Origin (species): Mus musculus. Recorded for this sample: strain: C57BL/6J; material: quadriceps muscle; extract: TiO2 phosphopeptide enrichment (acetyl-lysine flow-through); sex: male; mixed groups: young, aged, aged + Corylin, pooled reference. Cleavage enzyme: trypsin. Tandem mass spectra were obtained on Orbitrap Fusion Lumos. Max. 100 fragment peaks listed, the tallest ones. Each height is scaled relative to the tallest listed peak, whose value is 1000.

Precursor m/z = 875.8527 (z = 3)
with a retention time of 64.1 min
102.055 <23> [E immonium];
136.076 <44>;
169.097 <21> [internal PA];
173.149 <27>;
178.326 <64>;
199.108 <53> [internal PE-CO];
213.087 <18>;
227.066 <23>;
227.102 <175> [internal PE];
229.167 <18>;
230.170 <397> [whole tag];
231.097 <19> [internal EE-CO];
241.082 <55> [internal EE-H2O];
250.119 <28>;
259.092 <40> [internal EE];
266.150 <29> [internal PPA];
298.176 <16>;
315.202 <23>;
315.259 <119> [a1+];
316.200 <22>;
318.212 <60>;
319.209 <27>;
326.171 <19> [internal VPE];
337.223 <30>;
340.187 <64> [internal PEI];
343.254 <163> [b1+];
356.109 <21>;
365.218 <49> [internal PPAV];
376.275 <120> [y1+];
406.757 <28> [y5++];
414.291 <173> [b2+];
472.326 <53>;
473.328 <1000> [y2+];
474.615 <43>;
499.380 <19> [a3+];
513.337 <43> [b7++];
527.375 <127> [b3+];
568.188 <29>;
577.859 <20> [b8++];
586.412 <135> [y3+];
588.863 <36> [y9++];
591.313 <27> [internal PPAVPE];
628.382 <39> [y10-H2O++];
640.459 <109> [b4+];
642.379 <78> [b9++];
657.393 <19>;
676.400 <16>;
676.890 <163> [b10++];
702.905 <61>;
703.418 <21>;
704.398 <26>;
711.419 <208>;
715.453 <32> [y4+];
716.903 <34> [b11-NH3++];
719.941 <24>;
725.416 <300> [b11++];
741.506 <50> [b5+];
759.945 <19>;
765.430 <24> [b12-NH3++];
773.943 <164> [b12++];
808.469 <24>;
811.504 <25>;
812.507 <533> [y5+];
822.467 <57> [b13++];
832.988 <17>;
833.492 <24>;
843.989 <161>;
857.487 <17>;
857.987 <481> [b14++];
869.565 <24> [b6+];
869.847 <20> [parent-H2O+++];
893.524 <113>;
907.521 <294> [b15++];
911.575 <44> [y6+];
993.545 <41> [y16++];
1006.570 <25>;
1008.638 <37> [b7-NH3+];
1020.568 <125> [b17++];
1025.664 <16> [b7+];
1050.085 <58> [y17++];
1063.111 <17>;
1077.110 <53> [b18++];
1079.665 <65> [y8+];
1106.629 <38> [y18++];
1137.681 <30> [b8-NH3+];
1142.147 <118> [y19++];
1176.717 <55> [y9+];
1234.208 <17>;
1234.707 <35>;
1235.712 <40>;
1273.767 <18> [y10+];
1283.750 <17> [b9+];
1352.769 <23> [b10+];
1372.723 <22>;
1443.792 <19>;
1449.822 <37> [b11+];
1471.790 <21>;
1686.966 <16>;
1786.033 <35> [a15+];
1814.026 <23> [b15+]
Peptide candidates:
1. (tmt)-IAIITQREES(-h2o)PPPAVPEIPK(tmt) - 0.90
PTMs: a TMT 6/10/11-plex tag on the N-terminus, dehydration on S10 and a TMT 6/10/11-plex tag on K20 | Chemical formula: C115[13C]8H203N27[15N]2O33 | Mass error: +2.1 ppm | Explained intensity: 80% | Backbone bonds with an ion: 19 of 19